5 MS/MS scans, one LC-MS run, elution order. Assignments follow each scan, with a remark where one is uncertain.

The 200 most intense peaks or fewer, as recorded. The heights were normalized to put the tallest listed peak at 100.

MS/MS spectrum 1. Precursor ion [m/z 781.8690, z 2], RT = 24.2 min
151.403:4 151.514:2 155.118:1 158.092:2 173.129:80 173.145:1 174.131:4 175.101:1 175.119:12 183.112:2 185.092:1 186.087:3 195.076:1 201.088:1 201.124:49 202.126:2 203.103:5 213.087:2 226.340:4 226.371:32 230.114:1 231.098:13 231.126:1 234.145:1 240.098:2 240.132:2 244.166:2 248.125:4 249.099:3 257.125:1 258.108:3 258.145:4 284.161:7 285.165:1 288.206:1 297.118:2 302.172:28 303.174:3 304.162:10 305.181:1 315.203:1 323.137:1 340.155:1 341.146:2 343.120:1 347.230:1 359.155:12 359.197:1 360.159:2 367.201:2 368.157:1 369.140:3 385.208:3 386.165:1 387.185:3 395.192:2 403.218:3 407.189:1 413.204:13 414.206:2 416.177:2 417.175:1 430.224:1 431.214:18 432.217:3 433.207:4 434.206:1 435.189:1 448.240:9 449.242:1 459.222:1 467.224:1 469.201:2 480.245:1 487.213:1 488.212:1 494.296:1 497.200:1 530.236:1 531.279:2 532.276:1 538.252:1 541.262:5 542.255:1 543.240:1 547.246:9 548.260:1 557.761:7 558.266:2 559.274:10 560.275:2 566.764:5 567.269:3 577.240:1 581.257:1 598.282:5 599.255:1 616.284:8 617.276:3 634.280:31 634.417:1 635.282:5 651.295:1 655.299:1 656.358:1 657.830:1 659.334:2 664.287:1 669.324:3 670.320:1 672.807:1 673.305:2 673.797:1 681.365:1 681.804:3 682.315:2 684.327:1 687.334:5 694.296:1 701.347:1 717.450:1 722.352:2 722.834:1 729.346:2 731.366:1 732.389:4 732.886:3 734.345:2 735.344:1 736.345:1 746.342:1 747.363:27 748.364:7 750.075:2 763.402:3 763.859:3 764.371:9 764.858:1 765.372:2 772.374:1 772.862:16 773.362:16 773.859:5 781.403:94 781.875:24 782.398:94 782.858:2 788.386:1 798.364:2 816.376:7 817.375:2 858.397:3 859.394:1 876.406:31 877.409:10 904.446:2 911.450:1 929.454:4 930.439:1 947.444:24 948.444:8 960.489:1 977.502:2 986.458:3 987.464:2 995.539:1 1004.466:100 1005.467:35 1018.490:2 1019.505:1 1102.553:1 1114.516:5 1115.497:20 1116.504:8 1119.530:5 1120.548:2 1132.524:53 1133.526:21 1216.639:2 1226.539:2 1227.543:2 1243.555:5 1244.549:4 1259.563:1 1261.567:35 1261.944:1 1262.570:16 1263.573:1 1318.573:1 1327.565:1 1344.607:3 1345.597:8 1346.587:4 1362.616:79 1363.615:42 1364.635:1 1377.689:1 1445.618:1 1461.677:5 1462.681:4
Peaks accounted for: none
Rank 1: unknown
Precursor neutral mass: 1561.723 Da

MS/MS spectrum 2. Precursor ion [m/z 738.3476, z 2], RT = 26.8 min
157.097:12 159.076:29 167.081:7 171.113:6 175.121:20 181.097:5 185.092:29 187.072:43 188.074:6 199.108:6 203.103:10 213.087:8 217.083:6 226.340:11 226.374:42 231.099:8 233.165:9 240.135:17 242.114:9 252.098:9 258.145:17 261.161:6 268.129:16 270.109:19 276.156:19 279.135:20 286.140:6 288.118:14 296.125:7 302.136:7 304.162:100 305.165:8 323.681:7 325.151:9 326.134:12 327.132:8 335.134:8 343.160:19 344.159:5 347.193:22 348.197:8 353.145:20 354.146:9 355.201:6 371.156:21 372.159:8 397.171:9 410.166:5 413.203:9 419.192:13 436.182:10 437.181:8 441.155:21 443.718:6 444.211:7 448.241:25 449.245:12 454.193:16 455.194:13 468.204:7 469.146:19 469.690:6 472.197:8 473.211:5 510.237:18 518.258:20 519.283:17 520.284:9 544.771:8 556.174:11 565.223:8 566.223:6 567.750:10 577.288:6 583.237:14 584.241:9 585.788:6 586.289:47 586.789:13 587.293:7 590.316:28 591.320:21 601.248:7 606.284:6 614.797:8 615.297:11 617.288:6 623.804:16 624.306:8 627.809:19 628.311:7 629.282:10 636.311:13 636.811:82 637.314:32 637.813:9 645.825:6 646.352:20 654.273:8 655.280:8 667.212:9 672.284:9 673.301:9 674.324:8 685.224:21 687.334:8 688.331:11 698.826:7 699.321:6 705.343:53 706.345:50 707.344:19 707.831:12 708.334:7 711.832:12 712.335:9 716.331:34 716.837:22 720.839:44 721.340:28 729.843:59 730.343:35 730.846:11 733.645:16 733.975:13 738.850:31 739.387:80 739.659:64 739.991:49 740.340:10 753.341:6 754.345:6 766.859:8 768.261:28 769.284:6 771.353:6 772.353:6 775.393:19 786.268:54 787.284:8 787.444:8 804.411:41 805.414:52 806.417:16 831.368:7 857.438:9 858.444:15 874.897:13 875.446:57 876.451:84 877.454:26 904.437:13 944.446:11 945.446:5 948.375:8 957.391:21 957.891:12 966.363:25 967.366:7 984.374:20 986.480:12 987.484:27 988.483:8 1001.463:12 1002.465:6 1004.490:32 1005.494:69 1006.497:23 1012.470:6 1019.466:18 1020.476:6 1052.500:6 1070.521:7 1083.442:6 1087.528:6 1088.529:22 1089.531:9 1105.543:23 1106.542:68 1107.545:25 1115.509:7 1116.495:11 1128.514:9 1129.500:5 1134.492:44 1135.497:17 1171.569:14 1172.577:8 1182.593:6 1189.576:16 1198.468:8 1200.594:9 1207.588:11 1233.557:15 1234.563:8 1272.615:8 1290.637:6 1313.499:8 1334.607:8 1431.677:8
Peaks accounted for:
ion	m/z
a2	159.076
b2	187.072
b2 isotope	188.074
y2-H2O	258.145
internal-TT(-h2o)T-H2O	268.129
b3-H2O	270.109
y2	276.156
internal-TT(-h2o)T	286.140
b3	288.118
internal-TEA	302.136
a4	343.160
y3	347.193
y3 isotope	348.197
b4-H2O	353.145
b4-H2O isotope	354.146
b4	371.156
b4 isotope	372.159
y4	448.241
y4 isotope	449.245
b5-H2O	454.193
y5	519.283
y5 isotope	520.284
b6-H2O	583.237
b6-H2O isotope	584.241
y12-H2O²⁺	585.788
y6	590.316
y6 isotope	591.320
b6	601.248
y13-H2O²⁺	636.311
b7-H2O	654.273
b7	672.284
y7-H2O	687.334
y7	705.343
b8-H2O	753.341
b8	771.353
b8 isotope	772.353
y8	804.411
y9-H2O	857.438
y9	875.446
y10-H2O	986.480
y10	1004.490
y11-H2O	1087.528
y11	1105.543
b12	1129.500
Rank 1: GETT(-h2o)TEAVDAATAEK 0.50; alternatively GET(-h2o)TTEAVDAATAEK 0.40
Too few site-determining ions to place the modification firmly.
Precursor neutral mass: 1474.681 Da

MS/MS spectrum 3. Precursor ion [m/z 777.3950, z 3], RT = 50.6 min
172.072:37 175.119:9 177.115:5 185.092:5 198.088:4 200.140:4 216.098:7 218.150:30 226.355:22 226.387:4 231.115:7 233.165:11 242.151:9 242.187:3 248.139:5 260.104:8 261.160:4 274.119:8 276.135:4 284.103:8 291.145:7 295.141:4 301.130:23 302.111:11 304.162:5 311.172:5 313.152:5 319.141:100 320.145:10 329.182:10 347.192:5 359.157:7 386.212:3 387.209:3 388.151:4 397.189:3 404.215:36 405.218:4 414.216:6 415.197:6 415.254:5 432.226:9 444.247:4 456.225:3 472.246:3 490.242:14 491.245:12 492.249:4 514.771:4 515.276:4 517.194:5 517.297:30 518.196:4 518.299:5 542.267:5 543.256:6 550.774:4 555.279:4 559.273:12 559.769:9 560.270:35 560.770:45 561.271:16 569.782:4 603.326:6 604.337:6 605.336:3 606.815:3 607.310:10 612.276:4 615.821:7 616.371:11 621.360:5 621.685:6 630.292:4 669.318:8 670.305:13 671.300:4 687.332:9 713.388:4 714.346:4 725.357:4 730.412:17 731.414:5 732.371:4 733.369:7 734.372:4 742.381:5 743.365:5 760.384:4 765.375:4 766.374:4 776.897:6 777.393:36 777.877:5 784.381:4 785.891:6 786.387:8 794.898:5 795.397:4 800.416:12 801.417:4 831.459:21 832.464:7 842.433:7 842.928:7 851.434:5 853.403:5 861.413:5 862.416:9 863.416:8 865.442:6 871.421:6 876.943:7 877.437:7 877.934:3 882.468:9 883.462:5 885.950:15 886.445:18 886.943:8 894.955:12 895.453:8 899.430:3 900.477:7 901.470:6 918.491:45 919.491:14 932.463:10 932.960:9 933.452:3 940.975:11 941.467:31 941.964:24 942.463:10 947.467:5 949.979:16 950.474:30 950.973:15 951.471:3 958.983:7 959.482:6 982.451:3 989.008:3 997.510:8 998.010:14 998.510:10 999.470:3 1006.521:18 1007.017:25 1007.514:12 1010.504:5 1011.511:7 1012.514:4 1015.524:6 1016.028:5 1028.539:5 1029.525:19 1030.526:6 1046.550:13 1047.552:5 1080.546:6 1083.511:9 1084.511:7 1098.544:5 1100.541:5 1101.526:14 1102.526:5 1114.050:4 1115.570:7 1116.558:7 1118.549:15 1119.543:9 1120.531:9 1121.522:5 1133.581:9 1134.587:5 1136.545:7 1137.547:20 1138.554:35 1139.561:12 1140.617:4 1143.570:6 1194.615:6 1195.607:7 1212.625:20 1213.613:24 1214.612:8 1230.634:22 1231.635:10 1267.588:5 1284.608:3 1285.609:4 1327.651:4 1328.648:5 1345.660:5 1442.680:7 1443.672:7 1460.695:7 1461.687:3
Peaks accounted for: none
Rank 1: unassigned
Precursor neutral mass: 2329.163 Da

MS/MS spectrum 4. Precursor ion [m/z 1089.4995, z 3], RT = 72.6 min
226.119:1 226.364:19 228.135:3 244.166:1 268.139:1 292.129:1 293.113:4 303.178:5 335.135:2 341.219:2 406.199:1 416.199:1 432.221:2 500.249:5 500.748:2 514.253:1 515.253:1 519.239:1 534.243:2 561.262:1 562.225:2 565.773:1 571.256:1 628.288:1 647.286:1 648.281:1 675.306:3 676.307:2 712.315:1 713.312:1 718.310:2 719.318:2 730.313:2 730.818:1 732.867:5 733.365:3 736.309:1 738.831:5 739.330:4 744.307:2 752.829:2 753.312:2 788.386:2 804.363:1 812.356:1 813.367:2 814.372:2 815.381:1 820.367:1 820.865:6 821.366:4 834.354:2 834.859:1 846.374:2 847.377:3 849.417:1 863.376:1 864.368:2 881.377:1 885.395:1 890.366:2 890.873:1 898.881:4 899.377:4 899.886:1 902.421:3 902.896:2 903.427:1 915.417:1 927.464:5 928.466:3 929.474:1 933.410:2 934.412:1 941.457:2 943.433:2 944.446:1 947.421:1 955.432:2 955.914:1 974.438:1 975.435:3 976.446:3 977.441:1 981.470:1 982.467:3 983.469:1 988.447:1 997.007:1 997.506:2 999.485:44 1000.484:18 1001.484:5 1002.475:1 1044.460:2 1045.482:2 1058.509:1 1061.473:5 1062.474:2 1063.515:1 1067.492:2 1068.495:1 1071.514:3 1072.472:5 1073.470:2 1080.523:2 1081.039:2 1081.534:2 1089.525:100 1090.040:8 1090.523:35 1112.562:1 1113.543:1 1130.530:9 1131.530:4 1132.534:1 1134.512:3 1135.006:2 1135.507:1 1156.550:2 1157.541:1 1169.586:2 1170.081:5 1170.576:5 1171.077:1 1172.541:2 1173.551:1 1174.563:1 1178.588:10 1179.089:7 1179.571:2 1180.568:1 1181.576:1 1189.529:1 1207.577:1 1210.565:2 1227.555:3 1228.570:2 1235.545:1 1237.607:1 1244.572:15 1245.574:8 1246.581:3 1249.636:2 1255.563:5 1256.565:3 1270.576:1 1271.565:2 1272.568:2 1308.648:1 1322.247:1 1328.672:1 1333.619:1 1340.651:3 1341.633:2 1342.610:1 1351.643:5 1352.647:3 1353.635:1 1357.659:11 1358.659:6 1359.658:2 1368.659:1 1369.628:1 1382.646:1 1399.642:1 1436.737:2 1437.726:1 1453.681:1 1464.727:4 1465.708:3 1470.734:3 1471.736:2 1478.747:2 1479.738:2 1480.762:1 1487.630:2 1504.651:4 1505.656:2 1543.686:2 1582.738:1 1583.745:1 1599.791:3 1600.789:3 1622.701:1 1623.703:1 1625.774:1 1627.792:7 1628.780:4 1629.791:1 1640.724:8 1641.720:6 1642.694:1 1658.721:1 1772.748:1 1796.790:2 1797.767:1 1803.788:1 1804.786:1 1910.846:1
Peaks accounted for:
ion	m/z
internal-LN	228.135
internal-YE	293.113
y2	303.178
internal-ILN	341.219
internal-YEI	406.199
y3	432.221
y8²⁺	500.249
y8²⁺ isotope	500.748
y4	561.262
b5	562.225
y9²⁺	565.773
y5	675.306
y5 isotope	676.307
b13-NH3²⁺	744.307
b13²⁺	752.829
y6	788.386
b7	804.363
b14²⁺	834.354
b14²⁺ isotope	834.859
y7-NH3	885.395
b15-NH3²⁺	890.366
b15-NH3²⁺ isotope	890.873
b15²⁺	898.881
b15²⁺ isotope	899.377
b15²⁺ 2nd isotope	899.886
y7	902.421
y7 isotope	903.427
b8	933.410
b8 isotope	934.412
b16²⁺	955.432
y8-H2O	981.470
y8-NH3	982.467
y8-NH3 isotope	983.469
y8	999.485
y8 isotope	1000.484
y8 2nd isotope	1001.484
b9-NH3	1044.460
b9	1061.473
b9 isotope	1062.474
y9	1130.530
y9 isotope	1131.530
y9 2nd isotope	1132.534
b19²⁺	1134.512
b19²⁺ isotope	1135.006
b19²⁺ 2nd isotope	1135.507
b10	1189.529
y10-NH3	1227.555
y10	1244.572
y10 isotope	1245.574
y10 2nd isotope	1246.581
y11-NH3	1340.651
y11	1357.659
y11 isotope	1358.659
y11 2nd isotope	1359.658
y12	1470.734
y12 isotope	1471.736
b13-NH3	1487.630
b13	1504.651
b13 isotope	1505.656
y13-NH3	1582.738
y13-NH3 isotope	1583.745
y13	1599.791
y13 isotope	1600.789
b15	1796.790
Rank 1: ADNNFNKEQQN(-nh3)AFYEILNMPNLNEEQR 0.45; alternatively ADNNFNKEQQ(-nh3)NAFYEILNMPNLNEEQR 0.25
Too few site-determining ions to place the modification firmly.
Precursor neutral mass: 3265.477 Da

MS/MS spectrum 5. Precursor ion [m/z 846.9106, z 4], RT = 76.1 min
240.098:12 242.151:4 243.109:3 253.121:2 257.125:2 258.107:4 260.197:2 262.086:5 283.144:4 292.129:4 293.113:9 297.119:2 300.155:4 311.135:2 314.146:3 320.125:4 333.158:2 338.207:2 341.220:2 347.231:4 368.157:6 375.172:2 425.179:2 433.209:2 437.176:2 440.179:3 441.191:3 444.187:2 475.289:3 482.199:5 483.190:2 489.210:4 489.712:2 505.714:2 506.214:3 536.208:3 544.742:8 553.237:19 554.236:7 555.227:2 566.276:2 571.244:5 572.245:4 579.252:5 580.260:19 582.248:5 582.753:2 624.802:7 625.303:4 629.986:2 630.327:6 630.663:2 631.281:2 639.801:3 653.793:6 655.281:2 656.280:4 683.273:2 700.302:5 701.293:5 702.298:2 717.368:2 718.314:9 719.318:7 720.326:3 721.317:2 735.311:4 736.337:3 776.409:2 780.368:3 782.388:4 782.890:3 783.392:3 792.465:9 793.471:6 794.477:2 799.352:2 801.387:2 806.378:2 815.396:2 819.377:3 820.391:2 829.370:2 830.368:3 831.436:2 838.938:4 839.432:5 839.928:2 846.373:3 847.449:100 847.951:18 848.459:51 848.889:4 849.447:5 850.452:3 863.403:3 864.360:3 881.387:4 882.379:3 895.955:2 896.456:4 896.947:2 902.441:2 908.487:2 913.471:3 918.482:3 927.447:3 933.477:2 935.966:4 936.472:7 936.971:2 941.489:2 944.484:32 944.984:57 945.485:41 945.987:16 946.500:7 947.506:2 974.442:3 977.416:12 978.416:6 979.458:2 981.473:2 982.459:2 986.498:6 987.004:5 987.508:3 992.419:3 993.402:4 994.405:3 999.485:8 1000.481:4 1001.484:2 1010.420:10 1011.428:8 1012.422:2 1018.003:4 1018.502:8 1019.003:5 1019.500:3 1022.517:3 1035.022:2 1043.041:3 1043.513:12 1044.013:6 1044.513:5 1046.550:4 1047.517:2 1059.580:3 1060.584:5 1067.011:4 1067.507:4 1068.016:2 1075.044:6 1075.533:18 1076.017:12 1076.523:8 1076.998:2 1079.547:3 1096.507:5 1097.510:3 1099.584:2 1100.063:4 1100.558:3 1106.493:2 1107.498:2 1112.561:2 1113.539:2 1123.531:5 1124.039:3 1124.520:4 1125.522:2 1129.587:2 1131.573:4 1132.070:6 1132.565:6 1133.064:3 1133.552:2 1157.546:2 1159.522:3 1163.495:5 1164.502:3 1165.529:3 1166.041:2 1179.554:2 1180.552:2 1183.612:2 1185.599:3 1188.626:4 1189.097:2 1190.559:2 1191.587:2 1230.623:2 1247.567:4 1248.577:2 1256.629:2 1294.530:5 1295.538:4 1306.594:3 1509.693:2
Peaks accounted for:
ion	m/z
b2-H2O	240.098
b2	258.107
y2	260.197
internal-QNA	314.146
internal-N(deam)GF	320.125
internal-NAF	333.158
internal-ILN	341.220
y3	347.231
b3-H2O	368.157
internal-LNM(ox)	375.172
internal-N(deam)GFI	433.209
y4	475.289
b4-H2O	482.199
b4-NH3	483.190
b5-H2O	553.237
b5-H2O isotope	554.236
b5	571.244
b5 isotope	572.245
y16³⁺	629.986
b6-H2O	700.302
b6-NH3	701.293
b6-NH3 isotope	702.298
b6	718.314
b6 isotope	719.318
b6 2nd isotope	720.326
y13²⁺	782.388
y13²⁺ isotope	782.890
y13²⁺ 2nd isotope	783.392
y7	792.465
y7 isotope	793.471
y7 2nd isotope	794.477
y14²⁺	838.938
b7-NH3	864.360
b7	881.387
y15²⁺	895.955
y15²⁺ isotope	896.456
y16-NH3²⁺	935.966
y16-NH3²⁺ isotope	936.472
y16-NH3²⁺ 2nd isotope	936.971
y16²⁺	944.484
y16²⁺ isotope	944.984
y16²⁺ 2nd isotope	945.485
y16²⁺ 3rd isotope	945.987
b8-H2O	992.419
b8-NH3	993.402
b8-NH3 isotope	994.405
b8	1010.420
b8 isotope	1011.428
b8 2nd isotope	1012.422
y17²⁺	1018.003
y17²⁺ isotope	1018.502
y17²⁺ 2nd isotope	1019.003
y17²⁺ 3rd isotope	1019.500
y9-NH3	1046.550
y18²⁺	1075.044
b9-NH3	1106.493
b9-NH3 isotope	1107.498
b9	1123.531
y19²⁺	1131.573
y19²⁺ isotope	1132.070
y19²⁺ 2nd isotope	1132.565
y19²⁺ 3rd isotope	1133.064
Rank 1: EQQNAFYEILNM(ox)PNLNEEQRN(deam)GFIQSLK 0.75; alternatively EQQNAFYEILNM(ox)PNLN(deam)EEQRNGFIQSLK 0.10
Too few site-determining ions to place the modification firmly.
Precursor neutral mass: 3383.613 Da

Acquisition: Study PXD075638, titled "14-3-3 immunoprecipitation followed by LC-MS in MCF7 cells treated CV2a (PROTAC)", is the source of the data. Sample from Homo sapiens. Pan-14-3-3 antibody immunoprecipitation from 1 mg lysate on protein A/G magnetic beads, on-bead trypsin digestion, C18 desalting; nanoLC C18 50 cm, 68 min gradient, Orbitrap Exploris 480, DDA HCD positive mode. Conditions of this sample: strain: MCF7; material: cells; extract: pan-14-3-3 immunoprecipitation. Digestion enzyme: trypsin. The mass spectrometer used was Orbitrap Exploris 480, with HCD as the fragmentation method.